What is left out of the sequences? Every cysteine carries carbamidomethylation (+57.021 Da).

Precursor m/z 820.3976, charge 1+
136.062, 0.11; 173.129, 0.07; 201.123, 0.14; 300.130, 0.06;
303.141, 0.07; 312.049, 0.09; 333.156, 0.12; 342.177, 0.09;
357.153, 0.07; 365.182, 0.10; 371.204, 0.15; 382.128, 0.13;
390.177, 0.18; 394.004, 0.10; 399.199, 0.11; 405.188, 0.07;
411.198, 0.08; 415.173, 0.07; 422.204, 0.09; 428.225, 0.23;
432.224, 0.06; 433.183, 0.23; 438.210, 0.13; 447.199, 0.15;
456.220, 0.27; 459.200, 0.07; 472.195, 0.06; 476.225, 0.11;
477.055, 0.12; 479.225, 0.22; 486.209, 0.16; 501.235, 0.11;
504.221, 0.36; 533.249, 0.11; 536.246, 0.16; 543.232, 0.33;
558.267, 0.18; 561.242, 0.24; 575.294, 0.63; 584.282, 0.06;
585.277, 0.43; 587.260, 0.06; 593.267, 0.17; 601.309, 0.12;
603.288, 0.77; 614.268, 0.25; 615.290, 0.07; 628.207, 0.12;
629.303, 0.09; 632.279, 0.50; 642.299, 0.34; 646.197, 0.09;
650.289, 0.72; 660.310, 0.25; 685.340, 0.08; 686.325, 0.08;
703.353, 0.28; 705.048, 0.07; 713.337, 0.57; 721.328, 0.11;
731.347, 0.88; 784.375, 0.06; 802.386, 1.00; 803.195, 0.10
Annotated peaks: y4 = 365.182; y5 +G = 422.204; y6 +G = 479.225; y7 +G = 536.246; y8 +G = 593.267; y9 +G = 650.289; y10 +A = 721.328; b5 = 342.177; b6 +G = 399.199; b7 +G = 456.220; b8 +F = 603.288; b9 +G = 660.310; b10 +A = 731.347; b7-18 = 438.210; b8-18 = 585.277; b9-18 = 642.299; b10-18 = 713.337; a6 = 371.204; a7 = 428.225; a8 = 575.294; a10 = 703.353; p-18 = 802.386; internal GFGA = 333.156
Rank 1: VAGGGGGFGAA, very high, 99%
Chemical formula: C35H53N11O12
Mass error: +3.4 ppm
Bond coverage: 10 of 10
Protein match: Keratin, type II cytoskeletal 2 epidermal (KRT2, P35908)
Taxon: Homo sapiens
Neutral mass: 819.390 Da

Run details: Derived from Homo sapiens. These peptides were analyzed without prior protease digestion. Spectra were acquired by HCD fragmentation.